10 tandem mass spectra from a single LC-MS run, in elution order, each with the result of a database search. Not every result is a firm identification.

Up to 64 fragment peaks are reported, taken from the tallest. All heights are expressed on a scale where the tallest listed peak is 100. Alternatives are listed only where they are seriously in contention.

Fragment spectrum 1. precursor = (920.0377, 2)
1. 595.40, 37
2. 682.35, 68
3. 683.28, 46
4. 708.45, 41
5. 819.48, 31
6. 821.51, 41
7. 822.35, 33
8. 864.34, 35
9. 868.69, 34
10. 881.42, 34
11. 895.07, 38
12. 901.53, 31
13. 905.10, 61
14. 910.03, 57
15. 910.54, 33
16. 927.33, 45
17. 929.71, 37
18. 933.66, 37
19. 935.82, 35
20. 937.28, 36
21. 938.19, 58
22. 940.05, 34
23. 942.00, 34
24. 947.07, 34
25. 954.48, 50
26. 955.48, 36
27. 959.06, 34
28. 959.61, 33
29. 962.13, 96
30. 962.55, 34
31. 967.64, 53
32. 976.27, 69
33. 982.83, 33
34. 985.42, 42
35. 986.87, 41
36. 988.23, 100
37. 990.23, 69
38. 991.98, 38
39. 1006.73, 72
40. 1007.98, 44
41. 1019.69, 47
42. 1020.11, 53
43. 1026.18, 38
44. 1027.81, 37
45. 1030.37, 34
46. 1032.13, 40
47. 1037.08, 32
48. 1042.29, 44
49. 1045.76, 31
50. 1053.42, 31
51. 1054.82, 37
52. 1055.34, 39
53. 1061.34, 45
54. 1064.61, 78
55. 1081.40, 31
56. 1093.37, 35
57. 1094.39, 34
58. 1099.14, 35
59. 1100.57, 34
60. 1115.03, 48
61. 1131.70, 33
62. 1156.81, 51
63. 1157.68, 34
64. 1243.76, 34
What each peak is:
595.40: y3
682.35: b3
708.45: y4
819.48: b4
821.51: y5
910.54: precursor-H2O^2+
1019.69: y7
1156.81: y8
1157.68: y8 iso1
1243.76: b8
Proposed sequence: [TMTpro]-DFDHVVLLSGK[TMTpro] at M+1, low

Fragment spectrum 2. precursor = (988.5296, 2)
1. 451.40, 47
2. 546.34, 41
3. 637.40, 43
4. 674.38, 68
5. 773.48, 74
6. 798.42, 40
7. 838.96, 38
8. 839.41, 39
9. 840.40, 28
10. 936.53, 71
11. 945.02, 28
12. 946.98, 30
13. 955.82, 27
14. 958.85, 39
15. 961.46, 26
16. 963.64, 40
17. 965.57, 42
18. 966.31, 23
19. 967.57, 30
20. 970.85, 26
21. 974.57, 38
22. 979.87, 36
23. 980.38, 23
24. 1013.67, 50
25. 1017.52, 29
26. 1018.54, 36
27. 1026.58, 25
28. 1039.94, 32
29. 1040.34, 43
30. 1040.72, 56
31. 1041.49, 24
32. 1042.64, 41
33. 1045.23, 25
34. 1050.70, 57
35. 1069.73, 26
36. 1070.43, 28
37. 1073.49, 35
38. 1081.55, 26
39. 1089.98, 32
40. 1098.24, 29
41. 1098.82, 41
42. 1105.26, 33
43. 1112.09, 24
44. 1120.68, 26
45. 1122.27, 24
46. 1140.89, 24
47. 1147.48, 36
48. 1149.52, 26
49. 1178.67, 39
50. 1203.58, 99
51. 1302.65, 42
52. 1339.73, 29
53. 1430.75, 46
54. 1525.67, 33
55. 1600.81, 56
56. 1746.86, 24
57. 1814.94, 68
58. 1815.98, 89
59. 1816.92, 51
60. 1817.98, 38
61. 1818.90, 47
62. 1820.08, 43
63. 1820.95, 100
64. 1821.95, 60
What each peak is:
451.40: y1
546.34: b3
637.40: y2
674.38: b4
773.48: b5
936.53: b6
979.87: precursor-H2O^2+
1040.34: y5
1050.70: b7
1203.58: y6
1302.65: y7
1339.73: b9
1430.75: y8
1525.67: b10
1600.81: y10
Proposed sequence: [TMTpro]-AGLQVYNQ[Deamidated]C[Carbamidomethyl]WK[TMTpro], fairly high; else [TMTpro]-AGLQVYN[Deamidated]QC[Carbamidomethyl]WK[TMTpro], very low
Same sequence; the site is what is uncertain.
Elemental formula: C77[13C]14H140N18[15N]4O24S | Monoisotopic mass: 1975.0483 Da

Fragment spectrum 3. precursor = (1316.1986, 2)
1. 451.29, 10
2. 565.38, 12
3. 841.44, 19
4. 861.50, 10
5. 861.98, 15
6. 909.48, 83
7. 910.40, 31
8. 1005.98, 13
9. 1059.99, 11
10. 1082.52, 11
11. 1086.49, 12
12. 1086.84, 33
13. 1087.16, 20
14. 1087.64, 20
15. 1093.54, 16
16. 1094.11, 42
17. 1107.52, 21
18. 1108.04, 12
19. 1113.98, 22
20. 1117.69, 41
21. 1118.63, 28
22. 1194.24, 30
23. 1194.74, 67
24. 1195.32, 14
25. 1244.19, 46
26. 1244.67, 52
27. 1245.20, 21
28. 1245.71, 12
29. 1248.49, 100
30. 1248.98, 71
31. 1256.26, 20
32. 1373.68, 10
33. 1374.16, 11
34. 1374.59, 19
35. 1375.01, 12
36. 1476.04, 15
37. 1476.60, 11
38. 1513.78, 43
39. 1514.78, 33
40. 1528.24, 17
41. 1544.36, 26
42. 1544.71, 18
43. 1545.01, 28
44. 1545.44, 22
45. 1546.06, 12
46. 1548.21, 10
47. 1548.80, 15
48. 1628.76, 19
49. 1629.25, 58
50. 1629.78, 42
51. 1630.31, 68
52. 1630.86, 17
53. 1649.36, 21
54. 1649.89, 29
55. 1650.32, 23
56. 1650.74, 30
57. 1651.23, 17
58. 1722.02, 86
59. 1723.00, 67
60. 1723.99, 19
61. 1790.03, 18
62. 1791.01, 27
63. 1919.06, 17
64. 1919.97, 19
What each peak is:
451.29: y1
565.38: y2
841.44: y4
861.50: y9^2+
909.48: b4
910.40: b4 iso1
1117.69: y6
1118.63: y6 iso1
1513.78: b7
1514.78: b7 iso1
1722.02: y9
1723.00: y9 iso1
1790.03: b9
1919.06: b10
1919.97: b10 iso1
Proposed sequence: [TMTpro]-YYYDGK[TMTpro]DYIEFNK[TMTpro] at M+1, high
Elemental formula: C106[13C]21H183N19[15N]6O34 | Monoisotopic mass: 2629.3886 Da

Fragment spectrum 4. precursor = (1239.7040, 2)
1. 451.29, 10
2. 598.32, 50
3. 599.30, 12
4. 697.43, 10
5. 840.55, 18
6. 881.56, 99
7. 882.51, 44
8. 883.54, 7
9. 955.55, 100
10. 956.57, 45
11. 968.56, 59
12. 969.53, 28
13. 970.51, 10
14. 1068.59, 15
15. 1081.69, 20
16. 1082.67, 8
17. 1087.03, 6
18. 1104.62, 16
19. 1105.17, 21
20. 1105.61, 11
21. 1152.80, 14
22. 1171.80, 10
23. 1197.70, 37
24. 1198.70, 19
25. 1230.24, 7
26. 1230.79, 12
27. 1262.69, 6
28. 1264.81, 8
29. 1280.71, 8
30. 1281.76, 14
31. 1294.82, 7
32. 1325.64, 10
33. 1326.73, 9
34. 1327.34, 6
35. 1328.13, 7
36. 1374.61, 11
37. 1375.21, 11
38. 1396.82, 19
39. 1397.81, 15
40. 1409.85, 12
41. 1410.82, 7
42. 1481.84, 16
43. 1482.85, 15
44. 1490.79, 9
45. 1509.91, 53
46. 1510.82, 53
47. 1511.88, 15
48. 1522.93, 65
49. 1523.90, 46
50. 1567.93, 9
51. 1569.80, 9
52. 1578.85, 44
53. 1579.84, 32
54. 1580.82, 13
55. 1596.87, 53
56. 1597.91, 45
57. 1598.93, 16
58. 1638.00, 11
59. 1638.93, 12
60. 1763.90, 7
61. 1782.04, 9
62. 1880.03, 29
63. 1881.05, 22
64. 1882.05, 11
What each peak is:
451.29: y1
598.32: y2 or b2
697.43: y3
840.55: b4
881.56: y5
882.51: y5 iso1
955.55: b5
956.57: b5 iso1
968.56: y6
969.53: y6 iso1
1068.59: b6
1081.69: y7
1082.67: y7 iso1
1152.80: y8
1197.70: b7
1198.70: b7 iso1
1230.24: precursor-H2O^2+
1262.69: y9-H2O
1280.71: y9
1325.64: b8
1326.73: b8 iso1
1396.82: b9
1397.81: b9 iso1
1409.85: y10
1410.82: y10 iso1
1481.84: a10
1509.91: b10
1510.82: b10 iso1
1522.93: y11
1523.90: y11 iso1
1578.85: b11-H2O
1579.84: b11-H2O iso1
1596.87: b11
1597.91: b11 iso1
1638.00: y12
1638.93: y12 iso1
1763.90: b13-NH3
1880.03: y14 or b14
Proposed sequence: [TMTpro]-HRLEDIEQALSPSVFK[TMTpro] at M+1, high
Elemental formula: C99[13C]14H183N25[15N]4O32 | Monoisotopic mass: 2476.3935 Da

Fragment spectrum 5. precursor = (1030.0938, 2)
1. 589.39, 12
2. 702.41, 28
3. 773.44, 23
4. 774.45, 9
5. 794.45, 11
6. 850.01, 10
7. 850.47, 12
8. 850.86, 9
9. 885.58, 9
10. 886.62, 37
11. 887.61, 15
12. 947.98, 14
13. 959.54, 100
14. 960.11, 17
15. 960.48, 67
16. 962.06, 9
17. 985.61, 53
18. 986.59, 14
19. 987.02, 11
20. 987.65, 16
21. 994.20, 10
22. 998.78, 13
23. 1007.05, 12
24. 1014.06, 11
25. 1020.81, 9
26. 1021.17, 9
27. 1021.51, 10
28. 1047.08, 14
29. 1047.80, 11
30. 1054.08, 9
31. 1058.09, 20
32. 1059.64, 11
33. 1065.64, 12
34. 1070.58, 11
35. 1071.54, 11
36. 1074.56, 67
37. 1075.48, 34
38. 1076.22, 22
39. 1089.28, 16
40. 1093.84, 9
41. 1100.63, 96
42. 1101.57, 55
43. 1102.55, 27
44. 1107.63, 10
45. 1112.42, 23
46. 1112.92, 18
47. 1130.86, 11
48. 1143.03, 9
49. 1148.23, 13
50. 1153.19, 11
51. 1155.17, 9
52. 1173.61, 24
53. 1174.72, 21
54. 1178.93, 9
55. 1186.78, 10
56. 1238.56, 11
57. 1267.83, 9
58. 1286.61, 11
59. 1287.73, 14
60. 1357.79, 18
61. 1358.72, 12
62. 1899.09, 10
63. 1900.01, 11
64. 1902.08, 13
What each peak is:
589.39: b3
702.41: b4
773.44: b5
774.45: b5 iso1
886.62: b6
887.61: b6 iso1
959.54: y10
985.61: b7
986.59: b7 iso1
1021.17: precursor-H2O^2+
1074.56: y11
1075.48: y11 iso1
1100.63: b8
1101.57: b8 iso1
1173.61: y12
1174.72: y12 iso1
1286.61: y13
1357.79: y14
1358.72: y14 iso1
Proposed sequence: [TMTpro]-GLNIALVN[Deamidated]GTTGAVLGQR, fairly high
Elemental formula: C83[13C]7H156N24[15N]2O28 | Monoisotopic mass: 2058.1758 Da

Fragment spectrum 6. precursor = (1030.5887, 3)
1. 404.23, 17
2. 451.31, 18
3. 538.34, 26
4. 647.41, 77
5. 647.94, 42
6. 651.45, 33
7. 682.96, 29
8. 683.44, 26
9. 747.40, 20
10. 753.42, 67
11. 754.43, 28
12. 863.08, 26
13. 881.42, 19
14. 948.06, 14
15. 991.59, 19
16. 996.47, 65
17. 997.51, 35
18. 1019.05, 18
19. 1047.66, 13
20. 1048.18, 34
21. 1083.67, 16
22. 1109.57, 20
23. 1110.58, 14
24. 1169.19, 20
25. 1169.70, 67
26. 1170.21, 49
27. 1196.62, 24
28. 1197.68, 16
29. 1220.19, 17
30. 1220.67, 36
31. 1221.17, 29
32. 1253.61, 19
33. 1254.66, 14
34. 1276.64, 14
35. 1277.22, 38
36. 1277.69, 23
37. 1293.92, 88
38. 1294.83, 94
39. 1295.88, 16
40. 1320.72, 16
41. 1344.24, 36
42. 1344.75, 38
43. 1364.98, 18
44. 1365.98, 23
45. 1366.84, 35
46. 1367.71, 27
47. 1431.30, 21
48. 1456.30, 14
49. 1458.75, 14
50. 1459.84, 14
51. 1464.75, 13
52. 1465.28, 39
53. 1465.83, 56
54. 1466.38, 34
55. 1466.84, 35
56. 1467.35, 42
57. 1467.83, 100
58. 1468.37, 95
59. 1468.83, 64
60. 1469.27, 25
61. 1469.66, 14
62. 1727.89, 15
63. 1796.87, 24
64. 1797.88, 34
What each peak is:
404.23: b1
451.31: y1
538.34: y2
647.41: y6^2+
651.45: y3
682.96: y7^2+
747.40: y8^2+
753.42: b4
754.43: b4 iso1
881.42: b6
991.59: y13^2+
996.47: b7
997.51: b7 iso1
1047.66: y14^2+
1083.67: y4
1109.57: b8
1110.58: b8 iso1
1169.19: y17^2+
1196.62: b9
1197.68: b9 iso1
1220.19: b18^2+
1253.61: b10
1254.66: b10 iso1
1276.64: b19^2+
1293.92: y6
1320.72: b20^2+
1364.98: y7
1366.84: b11
1367.71: b11 iso1
1467.83: b12
1796.87: b15
Proposed sequence: [TMTpro]-VFSN[Deamidated]GADLSGITEEAPLK[TMTpro]LSK[TMTpro], fairly high
Elemental formula: C120[13C]21H232N26[15N]6O43 | Monoisotopic mass: 3088.7478 Da

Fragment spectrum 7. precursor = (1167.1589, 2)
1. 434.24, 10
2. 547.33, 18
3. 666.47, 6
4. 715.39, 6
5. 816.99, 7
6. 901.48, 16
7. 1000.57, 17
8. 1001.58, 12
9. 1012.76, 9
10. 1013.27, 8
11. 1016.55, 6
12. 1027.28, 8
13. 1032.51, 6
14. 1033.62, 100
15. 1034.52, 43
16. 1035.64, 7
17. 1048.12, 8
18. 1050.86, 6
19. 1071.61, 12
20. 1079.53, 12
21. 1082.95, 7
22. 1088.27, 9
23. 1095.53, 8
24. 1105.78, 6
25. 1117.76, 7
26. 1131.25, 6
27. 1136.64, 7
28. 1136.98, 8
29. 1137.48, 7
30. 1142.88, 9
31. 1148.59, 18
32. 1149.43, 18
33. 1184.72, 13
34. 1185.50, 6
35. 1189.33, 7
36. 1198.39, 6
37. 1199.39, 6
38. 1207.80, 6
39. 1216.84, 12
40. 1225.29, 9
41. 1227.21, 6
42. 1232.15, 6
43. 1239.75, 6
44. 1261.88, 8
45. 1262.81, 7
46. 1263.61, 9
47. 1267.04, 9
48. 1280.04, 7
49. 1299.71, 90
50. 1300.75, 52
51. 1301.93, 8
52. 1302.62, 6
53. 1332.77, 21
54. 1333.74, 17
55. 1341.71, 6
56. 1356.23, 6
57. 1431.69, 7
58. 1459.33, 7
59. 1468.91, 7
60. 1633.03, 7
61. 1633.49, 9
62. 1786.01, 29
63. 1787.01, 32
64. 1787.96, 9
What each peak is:
434.24: b1
547.33: b2
666.47: y3
715.39: b4
901.48: b5
1000.57: b6
1001.58: b6 iso1
1016.55: y7-NH3
1033.62: y7
1034.52: y7 iso1
1071.61: b7
1148.59: y8
1184.72: b8
1261.88: y9
1262.81: y9 iso1
1299.71: b9
1300.75: b9 iso1
1332.77: y10
1333.74: y10 iso1
1431.69: y11
1786.01: y14
1787.01: y14 iso1
Proposed sequence: [TMTpro]-EIPAWVALDPAAQNTK[TMTpro] at M+1, high
Elemental formula: C94[13C]14H172N22[15N]4O30 | Monoisotopic mass: 2331.3084 Da

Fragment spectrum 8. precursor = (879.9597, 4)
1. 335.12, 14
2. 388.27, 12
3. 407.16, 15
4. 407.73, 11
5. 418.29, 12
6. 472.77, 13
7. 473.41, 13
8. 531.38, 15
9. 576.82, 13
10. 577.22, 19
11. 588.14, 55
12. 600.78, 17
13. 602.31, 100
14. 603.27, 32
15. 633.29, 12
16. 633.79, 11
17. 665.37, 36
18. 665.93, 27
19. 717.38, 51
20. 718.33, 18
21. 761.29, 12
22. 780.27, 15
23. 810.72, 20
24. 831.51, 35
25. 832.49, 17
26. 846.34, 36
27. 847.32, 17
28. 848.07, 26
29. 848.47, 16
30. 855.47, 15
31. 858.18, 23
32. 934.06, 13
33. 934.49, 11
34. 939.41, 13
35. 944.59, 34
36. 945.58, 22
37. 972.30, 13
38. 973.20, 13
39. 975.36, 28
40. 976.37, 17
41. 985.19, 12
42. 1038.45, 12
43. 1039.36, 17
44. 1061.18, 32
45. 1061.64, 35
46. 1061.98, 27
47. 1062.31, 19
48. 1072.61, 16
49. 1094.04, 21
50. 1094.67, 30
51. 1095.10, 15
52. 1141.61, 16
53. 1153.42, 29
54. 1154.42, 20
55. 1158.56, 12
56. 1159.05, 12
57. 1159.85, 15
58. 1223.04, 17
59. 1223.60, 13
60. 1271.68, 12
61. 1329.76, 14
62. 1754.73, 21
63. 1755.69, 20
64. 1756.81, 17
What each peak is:
335.12: y2
418.29: b1
531.38: b2
602.31: y5
603.27: y5 iso1
665.37: b9^2+
717.38: y6
718.33: y6 iso1
831.51: b5
832.49: b5 iso1
846.34: y7
847.32: y7 iso1
858.18: y18^3+
944.59: b6
945.58: b6 iso1
975.36: y8
976.37: y8 iso1
1061.18: b13^2+
1072.61: b7
1094.04: y15^2+
1141.61: b14^2+
1158.56: y16^2+
1223.04: y17^2+
1271.68: b16^2+
1329.76: b9
1754.73: y14
1755.69: y14 iso1
Proposed sequence: [TMTpro]-IIQTALQQEK[TMTpro]PDFC[Carbamidomethyl]FLEEDPGIC[Carbamidomethyl]R at M+1, high
Elemental formula: C143[13C]14H249N35[15N]4O47S2 | Monoisotopic mass: 3514.8086 Da

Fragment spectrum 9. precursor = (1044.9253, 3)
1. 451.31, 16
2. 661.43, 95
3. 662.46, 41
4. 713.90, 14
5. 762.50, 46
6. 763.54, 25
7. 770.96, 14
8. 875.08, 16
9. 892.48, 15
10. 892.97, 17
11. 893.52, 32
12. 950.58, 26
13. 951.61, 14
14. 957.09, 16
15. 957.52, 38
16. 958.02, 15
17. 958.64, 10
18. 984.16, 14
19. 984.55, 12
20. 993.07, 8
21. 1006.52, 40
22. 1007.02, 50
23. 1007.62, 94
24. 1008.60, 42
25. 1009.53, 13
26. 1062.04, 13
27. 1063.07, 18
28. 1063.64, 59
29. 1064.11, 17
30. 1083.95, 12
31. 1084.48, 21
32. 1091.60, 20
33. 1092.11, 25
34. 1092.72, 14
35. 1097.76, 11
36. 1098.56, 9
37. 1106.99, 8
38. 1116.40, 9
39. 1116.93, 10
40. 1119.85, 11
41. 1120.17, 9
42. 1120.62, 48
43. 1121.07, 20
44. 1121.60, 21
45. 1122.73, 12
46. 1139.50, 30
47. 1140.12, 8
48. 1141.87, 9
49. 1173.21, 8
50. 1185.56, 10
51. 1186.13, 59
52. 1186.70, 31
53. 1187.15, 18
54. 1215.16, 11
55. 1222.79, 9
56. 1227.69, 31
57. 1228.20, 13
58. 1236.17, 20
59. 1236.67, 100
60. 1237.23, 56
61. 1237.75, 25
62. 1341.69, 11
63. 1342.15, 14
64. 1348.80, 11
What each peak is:
451.31: y1
661.43: y3
662.46: y3 iso1
713.90: b10^2+
762.50: y4
763.54: y4 iso1
892.97: b13^2+
893.52: y5
950.58: y6
951.61: y6 iso1
957.52: b14^2+
984.55: b6
1007.02: b15^2+
1007.62: y7
1008.60: y7 iso1
1063.64: b16^2+
1092.11: b17^2+
1097.76: b7
1098.56: b7 iso1
1120.62: y8
1121.07: b18^2+
1186.13: b19^2+
1227.69: b20-H2O^2+
1236.67: b20^2+
1341.69: b22^2+
1348.80: y10
Proposed sequence: [TMTpro]-RPN[Deamidated]VVLLLTDDQDEVLGGMTPLK[TMTpro], low; else [TMTpro]-RPNVVLLLTDDQDEVLGGMTPLK[TMTpro] at M+1, very low
Either deamidation, or the instrument picked a heavier isotope.

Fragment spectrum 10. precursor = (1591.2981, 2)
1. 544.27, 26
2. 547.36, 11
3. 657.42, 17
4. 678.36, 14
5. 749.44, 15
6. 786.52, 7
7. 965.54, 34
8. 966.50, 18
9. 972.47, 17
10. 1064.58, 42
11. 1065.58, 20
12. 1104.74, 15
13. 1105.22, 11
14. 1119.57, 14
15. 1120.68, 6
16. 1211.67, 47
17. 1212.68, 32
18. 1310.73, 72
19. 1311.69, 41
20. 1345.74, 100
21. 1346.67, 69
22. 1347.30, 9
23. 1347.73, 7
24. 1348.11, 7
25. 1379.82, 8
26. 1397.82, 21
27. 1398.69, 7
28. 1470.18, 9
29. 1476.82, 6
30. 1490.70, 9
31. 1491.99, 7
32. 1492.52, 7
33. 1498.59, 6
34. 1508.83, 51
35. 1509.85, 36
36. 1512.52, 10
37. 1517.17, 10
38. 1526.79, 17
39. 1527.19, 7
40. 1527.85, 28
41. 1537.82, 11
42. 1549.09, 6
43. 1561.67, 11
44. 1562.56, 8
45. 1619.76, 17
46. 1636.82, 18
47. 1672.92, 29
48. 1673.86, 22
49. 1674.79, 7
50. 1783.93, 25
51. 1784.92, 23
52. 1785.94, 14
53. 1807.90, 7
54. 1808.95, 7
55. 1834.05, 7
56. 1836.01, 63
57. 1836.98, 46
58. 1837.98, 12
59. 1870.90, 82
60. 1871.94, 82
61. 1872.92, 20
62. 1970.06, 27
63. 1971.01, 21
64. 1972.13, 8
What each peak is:
544.27: y5
547.36: b2
657.42: y6
678.36: b3
749.44: b4
786.52: y7
965.54: b6
966.50: b6 iso1
972.47: y9
1064.58: b7
1065.58: b7 iso1
1119.57: y10
1120.68: y10 iso1
1211.67: b8
1212.68: b8 iso1
1310.73: b9
1311.69: b9 iso1
1345.74: y12
1346.67: y12 iso1
1379.82: b10-H2O
1397.82: b10
1398.69: b10 iso1
1490.70: y13-H2O
1508.83: y13
1509.85: y13 iso1
1526.79: b11-H2O
1527.85: b11-NH3
1619.76: y14-NH3
1636.82: y14
1672.92: b12
1673.86: b12 iso1
1783.93: y15
1784.92: y15 iso1
1807.90: a13
1836.01: b13
1836.98: b13 iso1
1870.90: y16
1871.94: y16 iso1
1970.06: y17
1971.01: y17 iso1
Proposed sequence: [TMTpro]-EIMASEVFVSFQYPEFSVELPNTGR at M+1, high
Elemental formula: C139[13C]7H219N31[15N]2O44S | Monoisotopic mass: 3179.5810 Da

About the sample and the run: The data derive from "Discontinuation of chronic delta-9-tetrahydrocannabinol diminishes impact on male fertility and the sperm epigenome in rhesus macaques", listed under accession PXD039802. The sample material stems from Macaca mulatta. Recorded for this sample: run type: fraction series; material: seminal fluid; mixed conditions: pre-THC, moderate THC, heavy THC and post-discontinuation samples plus pooled reference. The protease used was trypsin. Instrument = Orbitrap Fusion. Fragments were measured at unit resolution, so match them within 0.5 m/z.